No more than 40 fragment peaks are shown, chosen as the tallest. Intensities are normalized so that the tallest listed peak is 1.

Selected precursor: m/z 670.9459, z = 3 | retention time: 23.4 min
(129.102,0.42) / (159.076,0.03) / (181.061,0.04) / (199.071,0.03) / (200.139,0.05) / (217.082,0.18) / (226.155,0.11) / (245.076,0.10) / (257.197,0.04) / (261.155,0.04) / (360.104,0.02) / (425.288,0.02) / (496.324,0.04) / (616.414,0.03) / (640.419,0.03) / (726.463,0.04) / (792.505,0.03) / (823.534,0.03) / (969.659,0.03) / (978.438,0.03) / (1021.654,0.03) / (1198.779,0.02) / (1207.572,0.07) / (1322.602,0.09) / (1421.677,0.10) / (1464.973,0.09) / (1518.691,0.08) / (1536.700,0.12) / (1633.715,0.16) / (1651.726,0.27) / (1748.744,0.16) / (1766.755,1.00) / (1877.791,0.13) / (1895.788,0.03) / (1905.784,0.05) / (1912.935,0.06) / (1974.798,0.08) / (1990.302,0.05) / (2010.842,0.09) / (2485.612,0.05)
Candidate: DEDDDVDTKKQKTDEDD (confidence 98%)
Modified residues: none | Intensity explained: 64% | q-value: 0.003 | Species: Homo sapiens | Precursor neutral mass: 2009.816 Da
Fragment matches: {"a2": 217.082, "b2": 245.076, "internal-KK": 257.197, "b3": 360.104, "y8": 978.438, "y10": 1207.572, "y11": 1322.602, "y12": 1421.677, "b13": 1518.691, "y13": 1536.700, "b14": 1633.715, "y14": 1651.726, "y15-H2O": 1748.744, "y15": 1766.755, "b16": 1877.791, "y16": 1895.788}

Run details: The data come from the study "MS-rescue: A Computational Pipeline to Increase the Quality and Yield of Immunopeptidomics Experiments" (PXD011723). The specimen is from Homo sapiens. Experimental condition: strain: Jurkat; material: cells; health: T-cell acute lymphoblastic leukemia; treatment: lysis with sodium deoxycholate; dose: 0.25% (w/v); extract: HLA class I immunoprecipitation (W6/32); fraction: pooled even fractions. Prep note: protease digestion skipped. Instrument: Orbitrap Fusion Lumos.